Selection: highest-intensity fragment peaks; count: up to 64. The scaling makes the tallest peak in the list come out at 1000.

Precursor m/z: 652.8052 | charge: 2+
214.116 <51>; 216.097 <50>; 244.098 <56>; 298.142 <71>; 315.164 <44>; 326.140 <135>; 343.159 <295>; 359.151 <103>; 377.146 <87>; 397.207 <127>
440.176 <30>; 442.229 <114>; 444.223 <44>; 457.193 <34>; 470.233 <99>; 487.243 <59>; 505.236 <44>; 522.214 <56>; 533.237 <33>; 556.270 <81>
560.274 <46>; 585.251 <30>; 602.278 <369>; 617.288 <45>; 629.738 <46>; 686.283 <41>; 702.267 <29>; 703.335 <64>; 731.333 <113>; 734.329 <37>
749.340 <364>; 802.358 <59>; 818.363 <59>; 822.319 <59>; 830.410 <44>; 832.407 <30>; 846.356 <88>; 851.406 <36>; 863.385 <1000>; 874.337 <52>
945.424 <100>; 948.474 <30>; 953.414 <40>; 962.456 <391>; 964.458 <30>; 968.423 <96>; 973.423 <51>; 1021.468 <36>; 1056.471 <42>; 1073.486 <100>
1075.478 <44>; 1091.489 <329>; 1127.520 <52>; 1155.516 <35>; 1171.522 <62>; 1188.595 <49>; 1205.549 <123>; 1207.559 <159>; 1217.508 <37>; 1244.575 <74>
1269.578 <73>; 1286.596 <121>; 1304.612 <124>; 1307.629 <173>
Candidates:
- VNEVNFDKPEN [99%]
Elemental formula: C56H85N15O21 | Theoretical neutral mass: 1303.6044 Da | Precursor neutral mass: 1303.596 Da | Order taken from the database: P9-N11
Explained peaks: y7 = 863.385; y8 = 962.456; y5 = 602.278; y6 = 749.340; y9 = 1091.489; b3 = 343.159; b3-NH3 = 326.140; parent = 1304.612; y10 = 1205.549; b4 = 442.229; y6-H2O = 731.333; y3 = 359.151; y9-H2O = 1073.486; y8-NH3 = 945.424; y4-NH3 = 470.233; y7-NH3 = 846.356; int. NFD = 377.146; b5 = 556.270; b6 = 703.335; b7 = 818.363; y4 = 487.243; b2 = 214.116; a3 = 315.164; int. NFDK = 505.236; b10-NH3 = 1155.516; y5-NH3 = 585.251

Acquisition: Proteins were cut into peptides with trypsin. MS used: timsTOF Pro.